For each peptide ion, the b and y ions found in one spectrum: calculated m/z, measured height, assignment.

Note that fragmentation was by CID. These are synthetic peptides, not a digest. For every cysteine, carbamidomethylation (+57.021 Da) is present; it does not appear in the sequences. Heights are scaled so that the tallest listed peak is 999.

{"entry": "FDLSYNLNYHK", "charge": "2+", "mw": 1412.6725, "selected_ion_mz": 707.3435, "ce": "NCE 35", "masses": [263.103, 284.172, 337.685, 376.187, 394.706, 447.235, 463.219, 476.238, 519.754, 561.278, 576.296, 626.282, 633.809, 634.291, 674.362, 740.325, 788.405, 853.409, 951.468, 967.452, 1038.500, 1130.515, 1151.584, 1266.611, 1267.574], "heights": [115, 61, 1, 71, 7, 93, 63, 62, 164, 255, 999, 42, 117, 72, 189, 29, 441, 50, 526, 28, 554, 41, 125, 19, 130], "annotation": ["b2", "y2", "y5^2", "b3", "y6^2", "y3", "b4", "y7^2", "y8^2", "y4", "y9^2", "b5", "y10^2", "b10^2", "y5", "b6", "y6", "b7", "y7", "b8", "y8", "b9", "y9", "y10", "b10"]}

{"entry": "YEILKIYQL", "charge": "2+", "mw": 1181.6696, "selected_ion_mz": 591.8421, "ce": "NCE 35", "masses": [260.160, 293.113, 324.192, 380.734, 389.247, 406.197, 423.224, 462.265, 519.281, 526.295, 536.308, 647.376, 664.403, 760.460, 777.487, 890.571, 923.524, 1019.614, 1051.582], "heights": [130, 723, 40, 34, 141, 325, 183, 120, 534, 944, 358, 167, 370, 337, 560, 999, 551, 28, 218], "annotation": ["y2", "b2", "b5^2", "b6^2", "y6^2", "b3", "y3", "b7^2", "b4", "b8^2", "y4", "b5", "y5", "b6", "y6", "y7", "b7", "y8", "b8"]}

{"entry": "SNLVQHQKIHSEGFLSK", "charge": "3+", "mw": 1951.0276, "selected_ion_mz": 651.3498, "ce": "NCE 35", "masses": [202.082, 234.145, 276.163, 315.166, 340.180, 347.229, 384.200, 404.209, 414.235, 452.730, 468.257, 494.297, 509.272, 524.799, 542.293, 551.319, 573.319, 593.328, 636.844, 637.349, 679.352, 680.361, 701.365, 705.878, 729.876, 767.393, 769.907, 803.410, 807.411, 819.442, 859.952, 875.984, 903.468, 904.452, 935.506, 1017.536, 1048.590, 1145.631, 1185.649, 1273.690, 1401.723, 1410.749, 1605.813], "heights": [153, 92, 35, 322, 32, 64, 24, 26, 125, 188, 65, 66, 140, 215, 87, 174, 192, 457, 453, 414, 132, 175, 135, 604, 91, 435, 505, 215, 164, 999, 509, 539, 464, 449, 87, 90, 83, 45, 9, 18, 4, 6, 3], "annotation": ["b2", "y2", "y5^2", "b3", "b6^2", "y3", "y7^2", "b7^2", "b4", "y8^2", "b8^2", "y4", "y9^2", "b9^2", "b5", "y5", "y10^2", "b10^2", "b11^2", "y11^2", "b6", "y6", "b12^2", "y12^2", "b13^2", "y7", "y13^2", "b14^2", "b7", "y14^2", "b15^2", "y15^2", "b16^2", "y8", "b8", "y9", "b9", "y10", "b10", "y11", "b12", "y12", "b14"]}

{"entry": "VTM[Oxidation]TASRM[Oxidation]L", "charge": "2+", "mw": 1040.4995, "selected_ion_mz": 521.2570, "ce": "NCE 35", "masses": [201.123, 279.137, 297.157, 348.159, 382.192, 421.199, 435.238, 449.206, 455.710, 471.723, 593.308, 607.276, 694.355, 763.377, 841.391, 910.412, 942.438], "heights": [133, 127, 1, 88, 58, 999, 205, 199, 871, 714, 516, 40, 868, 249, 469, 28, 36], "annotation": ["b2", "y2", "y5^2", "b3", "b7^2", "y7^2", "y3", "b4", "b8^2", "y8^2", "y5", "b6", "y6", "b7", "y7", "b8", "y8"]}

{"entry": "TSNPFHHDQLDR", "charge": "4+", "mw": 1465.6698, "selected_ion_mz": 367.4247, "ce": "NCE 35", "masses": [175.119, 189.087, 202.119, 266.148, 274.461, 290.146, 303.130, 312.803, 323.661, 355.490, 356.505, 388.856, 392.191, 393.184, 400.183, 403.230, 411.188, 426.871, 431.527, 455.881, 460.720, 468.702, 531.289, 532.731, 534.255, 547.251, 582.781, 589.273, 639.802, 646.315, 683.318, 684.310, 783.374, 920.433, 936.396], "heights": [33, 44, 57, 18, 12, 81, 11, 31, 30, 136, 90, 263, 28, 21, 37, 78, 31, 522, 15, 999, 303, 25, 23, 62, 38, 6, 319, 2, 2, 14, 1, 2, 3, 1, 1], "annotation": ["y1", "b2", "y3^2", "y4^2", "b7^3", "y2", "b3", "b8^3", "y5^2", "b9^3", "y8^3", "y9^3", "y6^2", "b10^3", "b4", "y3", "b7^2", "y10^3", "b11^3", "y11^3", "y7^2", "b8^2", "y4", "b9^2", "y8^2", "b5", "y9^2", "b10^2", "y10^2", "y5", "y11^2", "b6", "y6", "y7", "b8"]}

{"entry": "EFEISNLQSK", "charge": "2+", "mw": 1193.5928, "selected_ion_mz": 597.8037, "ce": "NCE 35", "masses": [234.145, 277.118, 295.169, 338.685, 362.203, 395.227, 406.161, 459.748, 475.287, 519.245, 533.282, 589.330, 606.277, 676.362, 720.320, 789.446, 833.404, 918.489, 961.463, 1048.495, 1065.557], "heights": [82, 31, 1, 2, 91, 15, 71, 36, 110, 58, 7, 213, 9, 999, 12, 285, 22, 139, 30, 12, 1], "annotation": ["y2", "b2", "y5^2", "y6^2", "y3", "y7^2", "b3", "y8^2", "y4", "b4", "y9^2", "y5", "b5", "y6", "b6", "y7", "b7", "y8", "b8", "b9", "y9"]}

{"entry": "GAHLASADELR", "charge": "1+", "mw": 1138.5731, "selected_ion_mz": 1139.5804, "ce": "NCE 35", "masses": [379.209, 417.246, 450.246, 532.273, 537.278, 603.310, 608.315, 690.342, 723.342, 761.379, 852.385, 874.463, 965.469, 1011.522, 1082.559], "heights": [78, 553, 190, 70, 117, 65, 145, 79, 304, 106, 698, 146, 999, 225, 33], "annotation": ["b4", "y3", "b5", "y4", "b6", "y5", "b7", "y6", "b8", "y7", "b9", "y8", "b10", "y9", "y10"]}

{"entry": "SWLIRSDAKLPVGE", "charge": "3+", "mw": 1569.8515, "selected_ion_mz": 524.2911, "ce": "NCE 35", "masses": [148.060, 205.082, 274.119, 304.150, 321.695, 357.213, 372.214, 387.203, 401.203, 414.727, 429.727, 458.243, 465.246, 500.287, 514.287, 529.293, 585.835, 634.362, 642.382, 649.377, 656.388, 683.896, 712.406, 713.419, 742.417, 743.420, 828.446, 858.447, 915.478, 929.484, 1057.579, 1071.579, 1170.663, 1267.716, 1297.747], "heights": [2, 36, 577, 2, 1, 4, 5, 88, 25, 2, 29, 8, 6, 20, 18, 6, 41, 9, 22, 999, 19, 190, 104, 128, 28, 31, 8, 8, 17, 19, 1, 1, 1, 1, 1], "annotation": ["y1", "y2", "b2", "y3", "y6^2", "y7^2", "b6^2", "b3", "y4", "y8^2", "b7^2", "y9^2", "b8^2", "b4", "y5", "b9^2", "b10^2", "b11^2", "y6", "y12^2", "b5", "b12^2", "b13^2", "y7", "y13^2", "b6", "y8", "b7", "y9", "b8", "b9", "y10", "b10", "b11", "y12"]}

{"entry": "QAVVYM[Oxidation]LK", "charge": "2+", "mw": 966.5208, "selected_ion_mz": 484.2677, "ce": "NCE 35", "masses": [147.113, 200.103, 260.197, 299.171, 335.186, 384.720, 398.240, 407.232, 561.303, 570.296, 669.364, 708.339, 768.432, 821.423, 839.470], "heights": [12, 48, 27, 69, 28, 111, 28, 227, 4, 999, 351, 4, 135, 11, 8], "annotation": ["y1", "b2", "y2", "b3", "y5^2", "y6^2", "b4", "y3", "b5", "y4", "y5", "b6", "y6", "b7", "y7"]}

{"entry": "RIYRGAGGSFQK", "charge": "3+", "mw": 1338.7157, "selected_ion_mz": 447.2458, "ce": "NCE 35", "masses": [138.089, 147.113, 217.132, 255.140, 270.192, 275.171, 283.650, 295.182, 312.161, 323.693, 376.190, 387.722, 416.233, 422.240, 433.256, 454.241, 459.749, 509.272, 533.283, 535.773, 566.293, 589.357, 592.315, 597.312, 623.315, 646.378, 694.352, 717.415, 751.373, 774.437, 831.458, 907.474, 918.490, 1065.559, 1070.538, 1183.622], "heights": [1, 73, 1, 2, 17, 24, 1, 62, 2, 8, 7, 11, 33, 31, 36, 1, 318, 8, 877, 19, 22, 68, 28, 999, 34, 1, 5, 1, 19, 1, 3, 1, 4, 5, 1, 1], "annotation": ["y2^2", "y1", "b3^2", "y4^2", "b2", "y2", "y5^2", "b4^2", "y6^2", "b5^2", "y8^2", "b7^2", "b8^2", "y3", "b3", "y9^2", "b9^2", "y4", "b10^2", "y10^2", "y5", "b4", "y11^2", "b11^2", "y6", "b5", "y7", "b6", "y8", "b7", "b8", "y9", "b9", "b10", "y10", "y11"]}

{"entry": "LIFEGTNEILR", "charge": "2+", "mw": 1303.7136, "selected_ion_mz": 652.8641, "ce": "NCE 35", "masses": [227.175, 288.203, 373.214, 374.244, 401.287, 466.246, 503.286, 530.330, 539.780, 560.308, 596.322, 644.373, 661.356, 745.420, 775.398, 802.442, 904.441, 931.484, 1017.525, 1078.553, 1130.609], "heights": [141, 72, 13, 86, 60, 22, 157, 184, 999, 39, 69, 529, 17, 84, 12, 498, 18, 208, 51, 483, 85], "annotation": ["b2", "y2", "y6^2", "b3", "y3", "y8^2", "b4", "y4", "y9^2", "b5", "y10^2", "y5", "b6", "y6", "b7", "y7", "b8", "y8", "b9", "y9", "b10"]}

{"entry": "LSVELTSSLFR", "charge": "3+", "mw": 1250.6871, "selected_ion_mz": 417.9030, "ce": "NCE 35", "masses": [175.119, 201.123, 218.139, 300.192, 305.171, 322.187, 412.237, 429.234, 435.271, 522.303, 526.293, 542.318, 569.809, 609.336, 643.366, 710.383, 730.398, 823.467], "heights": [174, 43, 8, 308, 90, 720, 999, 21, 16, 108, 176, 92, 114, 25, 53, 88, 1, 10], "annotation": ["y1", "b2", "y3^2", "b3", "y5^2", "y2", "y7^2", "b4", "y3", "y4", "y9^2", "b5", "y10^2", "y5", "b6", "y6", "b7", "y7"]}

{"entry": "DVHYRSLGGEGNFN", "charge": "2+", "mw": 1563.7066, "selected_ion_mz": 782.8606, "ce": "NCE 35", "masses": [280.129, 352.162, 394.172, 436.225, 451.194, 493.246, 515.225, 557.767, 580.236, 586.278, 607.283, 637.258, 643.300, 671.326, 675.813, 694.279, 716.834, 725.347, 758.358, 807.363, 871.442, 894.395, 928.464, 985.485, 1050.496, 1114.528, 1171.549, 1213.560, 1285.592, 1350.619, 1432.660, 1449.687], "heights": [40, 155, 10, 4, 63, 15, 77, 111, 41, 83, 11, 104, 599, 218, 795, 329, 999, 353, 103, 44, 642, 93, 325, 128, 195, 407, 92, 264, 90, 19, 7, 1], "annotation": ["y2", "b3", "y3", "b7^2", "y4", "b9^2", "b4", "b10^2", "y5", "b11^2", "y11^2", "y6", "b12^2", "b5", "y12^2", "y7", "b13^2", "y13^2", "b6", "y8", "b7", "y9", "b8", "b9", "y10", "b10", "b11", "y11", "b12", "y12", "b13", "y13"]}

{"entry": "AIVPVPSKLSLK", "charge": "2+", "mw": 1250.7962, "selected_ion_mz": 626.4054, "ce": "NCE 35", "masses": [185.128, 260.197, 284.197, 338.224, 347.229, 381.250, 386.750, 436.284, 453.295, 460.313, 480.318, 484.811, 534.345, 553.353, 577.371, 588.408, 664.403, 675.440, 772.493, 792.498, 871.561, 905.582, 968.614, 992.614, 1067.682, 1105.698, 1180.766], "heights": [49, 4, 82, 9, 9, 18, 124, 21, 6, 10, 29, 964, 499, 25, 18, 26, 3, 15, 577, 8, 37, 7, 999, 12, 43, 23, 1], "annotation": ["b2", "y2", "b3", "y6^2", "y3", "b4", "y7^2", "y8^2", "b9^2", "y4", "b5", "y9^2", "y10^2", "b11^2", "b6", "y5", "b7", "y6", "y7", "b8", "y8", "b9", "y9", "b10", "y10", "b11", "y11"]}